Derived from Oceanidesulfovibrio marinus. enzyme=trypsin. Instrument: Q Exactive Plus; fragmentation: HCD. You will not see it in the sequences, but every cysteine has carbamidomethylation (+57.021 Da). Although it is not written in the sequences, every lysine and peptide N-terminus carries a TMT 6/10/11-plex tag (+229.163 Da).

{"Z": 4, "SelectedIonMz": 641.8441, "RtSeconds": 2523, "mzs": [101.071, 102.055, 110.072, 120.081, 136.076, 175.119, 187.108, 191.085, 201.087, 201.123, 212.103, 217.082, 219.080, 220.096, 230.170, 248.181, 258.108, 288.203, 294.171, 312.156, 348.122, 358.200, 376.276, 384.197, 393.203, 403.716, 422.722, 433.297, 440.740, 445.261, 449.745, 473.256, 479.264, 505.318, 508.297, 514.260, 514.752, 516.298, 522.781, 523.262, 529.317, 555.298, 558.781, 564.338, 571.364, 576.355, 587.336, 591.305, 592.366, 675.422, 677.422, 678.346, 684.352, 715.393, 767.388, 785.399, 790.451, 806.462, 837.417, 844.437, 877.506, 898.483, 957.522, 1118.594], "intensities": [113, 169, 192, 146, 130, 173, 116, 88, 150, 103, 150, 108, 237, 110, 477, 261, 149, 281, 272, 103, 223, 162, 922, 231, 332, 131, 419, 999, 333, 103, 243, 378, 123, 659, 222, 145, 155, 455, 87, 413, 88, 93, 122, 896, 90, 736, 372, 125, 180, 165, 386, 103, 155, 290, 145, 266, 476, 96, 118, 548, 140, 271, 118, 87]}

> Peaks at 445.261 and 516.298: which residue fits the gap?
Difference 71.037, in line with alanine (A) (residue mass 71.037).

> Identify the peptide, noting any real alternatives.
SGAAAQEISELSSNTVDVAEK
Posterior probability: 99%

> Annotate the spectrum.
y1+: 376.276
y3+: 576.355
y2+: 505.318
b7+: 844.437
cleaved tag: 230.170
y5+: 790.451
b4+: 516.298
b5+: 587.336
b6+: 715.393
immonium E: 102.055
y4+: 675.422
b8+: 957.522
immonium Q: 101.071
b3+: 445.261

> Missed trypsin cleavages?
Count: 0.

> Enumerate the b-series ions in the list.
b3, b4, b5, b6, b7 and b8.

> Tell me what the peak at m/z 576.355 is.
m/z 576.355 is assigned as y3+, that is, the last 3 residues (AEK), charge 1+.